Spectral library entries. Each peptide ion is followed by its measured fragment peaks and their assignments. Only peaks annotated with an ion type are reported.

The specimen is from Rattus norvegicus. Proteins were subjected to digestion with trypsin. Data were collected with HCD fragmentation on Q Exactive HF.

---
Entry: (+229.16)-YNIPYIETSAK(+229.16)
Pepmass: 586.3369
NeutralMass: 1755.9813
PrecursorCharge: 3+
masses: [102.056,136.076,230.171,233.128,243.133,261.122,376.276,447.314,507.275,534.346,592.364,620.363,635.397,746.426,764.438,880.478]
heights: [0.06,0.17,0.27,0.03,0.03,0.03,1.00,0.14,0.09,0.12,0.05,0.26,0.13,0.03,0.08,0.22]
label: ["imm E","imm Y","tag ion","PY-CO internal","IE internal","PY internal","y1","y2","b2","y3","a3","b3","y4","y5-H2O","y5","b5"]
How sure: 0.99

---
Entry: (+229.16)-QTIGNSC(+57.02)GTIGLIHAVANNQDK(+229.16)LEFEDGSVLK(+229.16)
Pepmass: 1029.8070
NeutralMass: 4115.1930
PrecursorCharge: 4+
masses: [110.072,209.103,230.170,358.229,376.276,459.277,489.360,572.362,588.427,732.482,743.424,830.459,841.450,847.508,858.134,862.006,876.968,895.831,926.502,952.528,962.022,976.550,998.537,1019.044,1019.542,1025.299,1025.549,1025.800,1040.574,1097.597,1123.608,1128.914,1133.117,1148.560,1182.650,1197.613,1218.160,1261.644,1286.687,1318.661,1343.235,1428.283,1431.744,1544.832]
heights: [0.45,0.13,0.27,0.20,0.43,0.15,0.36,0.24,0.14,0.74,0.18,0.15,0.85,0.23,0.74,0.47,0.81,0.14,0.57,0.16,0.30,0.15,0.23,0.15,0.21,0.25,0.71,1.00,0.16,0.40,0.26,0.19,0.81,0.33,0.90,0.20,0.90,0.19,0.94,0.23,0.24,0.21,0.30,0.41]
label: ["imm H","HA internal","tag ion","b1","y1","b2","y2","b3","y3","y5","b5","b6","b14++","y6","y19+++","y11++","b15++","y20+++","b16++","y22+++","b17++","y7","b24+++","b18++","b18++ isotope","precursor-H2O++++","precursor-NH3++++","precursor-NH3++++ isotope","y14++","y15++","y8","b27+++","y16++","b9","y17++","b21++","y18++","b10","y19++","b11","y20++","y22++","b12","b13"]
How sure: 0.99

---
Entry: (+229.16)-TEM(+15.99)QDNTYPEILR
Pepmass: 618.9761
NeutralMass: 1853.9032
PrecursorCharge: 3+
masses: [101.071,102.056,136.076,175.120,230.171,288.201,460.263,607.292,610.351,627.385,735.357,790.450]
heights: [0.12,0.07,0.24,0.27,1.00,0.06,0.08,0.07,0.13,0.49,0.08,0.08]
label: ["imm Q","imm E","imm Y","y1","tag ion","y2","b2","b3","y5-NH3","y5","b4","y6"]
How sure: 0.99

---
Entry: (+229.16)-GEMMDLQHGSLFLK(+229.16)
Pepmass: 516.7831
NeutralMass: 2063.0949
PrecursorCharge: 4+
masses: [101.071,102.056,104.053,110.072,120.081,195.088,201.123,230.171,245.184,264.110,282.120,359.251,376.276,395.204,416.235,489.361,519.278,547.275,586.276,614.788,636.431,649.298,658.303,705.841,714.846,788.376,788.882,793.343,893.571,906.429,1006.490,1034.488]
heights: [0.02,0.02,0.10,0.19,0.88,0.04,0.01,0.10,0.05,0.03,0.04,0.02,1.00,0.02,0.10,0.53,0.02,0.11,0.10,0.17,0.06,0.27,0.34,0.18,0.10,0.02,0.03,0.13,0.02,0.05,0.02,0.17]
label: ["imm Q","imm E","imm M","imm H","imm F","HG internal","SL internal","tag ion","y2++","HGS-H2O internal","HGS internal","y1-NH3","y1","HGSL internal","b2","y2","a3","b3","b8++","b9++","y3","b10-H2O++","b10++","b11-H2O++","b11++","b12++","b12++ isotope","b5","y6","b6","a7","b7"]
How sure: 0.99